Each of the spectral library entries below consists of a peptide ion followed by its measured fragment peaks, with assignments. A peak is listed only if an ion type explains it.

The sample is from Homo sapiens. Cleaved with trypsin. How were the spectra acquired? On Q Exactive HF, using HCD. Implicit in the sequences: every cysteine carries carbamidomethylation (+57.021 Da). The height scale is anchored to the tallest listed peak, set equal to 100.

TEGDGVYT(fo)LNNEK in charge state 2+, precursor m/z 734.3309
129.10 14 y1-H2O
130.09 7 y1-NH3
136.08 8 Imm-Y
147.11 8 y1
203.10 100 a2
230.08 7 internal GDG
231.10 54 b2
258.15 9 y2-H2O
270.11 7 b3-H2O
288.12 12 b3
373.17 8 y3-NH3
390.20 16 y3
442.16 7 b5-H2O
487.21 9 y4-NH3
504.24 24 y4
617.33 14 y5
728.36 28 y6-H2O
746.37 8 y6
909.43 68 y7
1008.50 8 y8
1065.52 22 y9
1180.54 8 y10
1237.57 32 y11
Reliability: 0.90